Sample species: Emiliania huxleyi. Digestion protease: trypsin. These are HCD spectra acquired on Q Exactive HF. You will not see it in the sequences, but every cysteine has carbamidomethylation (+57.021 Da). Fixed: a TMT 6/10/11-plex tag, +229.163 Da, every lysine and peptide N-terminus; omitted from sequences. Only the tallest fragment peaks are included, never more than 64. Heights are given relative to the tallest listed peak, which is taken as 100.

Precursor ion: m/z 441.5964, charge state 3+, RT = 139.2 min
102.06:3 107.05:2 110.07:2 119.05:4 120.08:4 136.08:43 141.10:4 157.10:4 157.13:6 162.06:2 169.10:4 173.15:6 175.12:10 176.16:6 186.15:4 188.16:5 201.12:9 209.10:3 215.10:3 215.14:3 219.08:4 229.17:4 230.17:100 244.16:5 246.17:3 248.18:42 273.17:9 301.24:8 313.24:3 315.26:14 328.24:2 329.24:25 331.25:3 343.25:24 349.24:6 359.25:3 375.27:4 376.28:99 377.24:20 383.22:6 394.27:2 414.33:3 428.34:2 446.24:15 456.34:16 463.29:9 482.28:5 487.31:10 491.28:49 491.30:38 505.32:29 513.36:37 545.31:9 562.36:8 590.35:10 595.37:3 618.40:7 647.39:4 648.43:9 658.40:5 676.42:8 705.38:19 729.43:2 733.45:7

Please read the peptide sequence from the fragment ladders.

The precursor's neutral mass is 1321.767 Da, given m/z 441.5964 and charge 3+.

y series | from C-terminus | start H2O + H+ (19.018):
y1 376.28: +357.26 = K(+229.16)
y2 505.32: +129.04 = E
y3 618.40: +113.08 = L/I
Subtracting the last y ion from MH+: 704.37 = unidentified residues

b fragments, read from the N-terminus, starting with one proton (1.007):
b1 377.24: +376.23 = F with the terminal +229.16
b2 491.28: +114.04 = N
b3 590.35: +99.07 = V
b4 705.38: +115.03 = D
The last b ion falls 599.38 short of MH+ minus water, which corresponds to unidentified residues

The peptide in the match is FNVDIEK, at 1321.765 Da by calculation. The mass differences alone cannot distinguish L from I.

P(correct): 0.98
Explained peaks: 102.06: imm(E), 120.08: imm(F), 230.17: intact tag, 244.16: y_2-H2O^2+, 349.24: a_1, 359.25: y_1-NH3, 376.28: y_1, 377.24: b_1, 463.29: a_2, 487.31: y_2-H2O, 491.28: b_2, 505.32: y_2, 562.36: a_3, 590.35: b_3, 618.40: y_3, 705.38: b_4